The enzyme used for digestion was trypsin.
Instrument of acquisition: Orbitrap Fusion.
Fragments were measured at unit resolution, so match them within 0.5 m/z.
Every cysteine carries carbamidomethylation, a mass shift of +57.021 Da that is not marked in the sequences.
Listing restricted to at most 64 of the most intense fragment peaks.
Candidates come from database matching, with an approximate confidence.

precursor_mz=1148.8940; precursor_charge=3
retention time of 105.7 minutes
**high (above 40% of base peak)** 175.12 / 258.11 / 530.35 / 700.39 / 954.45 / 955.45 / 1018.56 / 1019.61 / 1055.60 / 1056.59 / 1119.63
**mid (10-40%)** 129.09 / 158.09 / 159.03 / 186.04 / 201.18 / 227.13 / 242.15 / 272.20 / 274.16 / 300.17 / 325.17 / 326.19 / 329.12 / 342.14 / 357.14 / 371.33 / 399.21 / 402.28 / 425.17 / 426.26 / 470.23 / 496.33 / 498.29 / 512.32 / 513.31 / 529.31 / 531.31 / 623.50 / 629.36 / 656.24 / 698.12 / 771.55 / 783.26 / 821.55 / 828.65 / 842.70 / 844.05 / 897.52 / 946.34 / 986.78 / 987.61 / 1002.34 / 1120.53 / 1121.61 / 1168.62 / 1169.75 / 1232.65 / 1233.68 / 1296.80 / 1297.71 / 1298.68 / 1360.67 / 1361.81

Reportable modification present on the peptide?
Yes - oxidation on M12 and oxidation on M25.

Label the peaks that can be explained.
| m/z | ion |
|---|---|
| 530.35 | y4 |
| 258.11 | b3 |
| 1018.56 | y9 |
| 175.12 | y1 |
| 1119.63 | y10 |
| 700.39 | y6 |
| 1019.61 | y9 13C |
| 531.31 | y4 13C |
| 357.14 | b4 |
| 129.09 | b2 |
| 629.36 | y5 |
| 1120.53 | y10 13C |
| 402.28 | y3 |
| 274.16 | y2 |
| 470.23 | b5 |
| 986.78 | b17^2 or y26-H2O^3 |
| 159.03 | imm W |
| 1233.68 | b23-H2O^2 |
| 513.31 | y4-NH3 |
| 656.24 | b6 |
| 1360.67 | y13 |
| 1361.81 | y13 13C |
| 1232.65 | y11 |
| 512.32 | y4-H2O |
| 158.09 | y1-NH3 |

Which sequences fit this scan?
GAEVLWEQLHDM(ox)DFVNALGALTGNM(ox)AVQQVR
Probability: 99%

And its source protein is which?
Isocitrate lyase (icl, I7G4E1), residues 52 to 82.

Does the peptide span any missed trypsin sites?
None were missed.

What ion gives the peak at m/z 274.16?
Ion: y2. m/z: 274.16. Corresponds to the last 2 residues (VR), charge 1+.